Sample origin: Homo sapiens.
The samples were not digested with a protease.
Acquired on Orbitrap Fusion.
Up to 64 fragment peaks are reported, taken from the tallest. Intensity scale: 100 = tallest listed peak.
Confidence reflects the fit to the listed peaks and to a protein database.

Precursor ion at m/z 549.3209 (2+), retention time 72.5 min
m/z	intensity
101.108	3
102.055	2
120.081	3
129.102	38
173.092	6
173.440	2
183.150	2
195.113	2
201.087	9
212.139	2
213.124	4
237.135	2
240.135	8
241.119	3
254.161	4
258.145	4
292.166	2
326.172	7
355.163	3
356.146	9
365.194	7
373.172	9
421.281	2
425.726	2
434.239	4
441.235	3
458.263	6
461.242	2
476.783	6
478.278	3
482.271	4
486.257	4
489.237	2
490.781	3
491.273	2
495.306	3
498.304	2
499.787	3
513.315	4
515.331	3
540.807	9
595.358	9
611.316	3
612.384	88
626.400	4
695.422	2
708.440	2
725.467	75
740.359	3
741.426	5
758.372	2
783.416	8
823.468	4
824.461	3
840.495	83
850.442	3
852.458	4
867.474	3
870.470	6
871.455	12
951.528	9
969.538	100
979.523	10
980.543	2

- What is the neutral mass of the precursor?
  M = (m/z − 1.00728) × 2 = 1096.627 Da.

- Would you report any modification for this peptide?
  Nope.

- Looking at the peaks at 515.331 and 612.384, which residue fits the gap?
  Difference 97.053, in line with proline (P) (residue mass 97.053).

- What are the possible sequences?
  KEDIPRQLV [very strong]

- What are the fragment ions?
  a(1) = 101.108 | immonium E = 102.055 | b(2)-H2O = 240.135 | b(2)-NH3 = 241.119 | int(PR) = 254.161 | b(2) = 258.145 | int(DIP) = 326.172 | b(3)-H2O = 355.163 | b(3)-NH3 = 356.146 | b(3) = 373.172 | b(7)-NH3(2+) = 425.726 | b(7)(2+) = 434.239 | a(4) = 458.263 | b(8)-NH3(2+) = 482.271 | b(4) = 486.257 | b(8)(2+) = 490.781 | int(IPRQ) = 495.306 | y(4)-NH3 = 498.304 | y(4) = 515.331 | parent-NH3(2+) = 540.807 | y(5)-NH3 = 595.358 | y(5) = 612.384 | y(6)-NH3 = 708.440 | y(6) = 725.467 | y(7)-NH3 = 823.468 | y(7) = 840.495 | b(7)-NH3 = 850.442 | b(7) = 867.474 | y(8)-H2O = 951.528 | y(8) = 969.538

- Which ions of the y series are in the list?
  y4, y5, y6, y7 and y8.

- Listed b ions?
  b2, b3, b4, b7 and b8.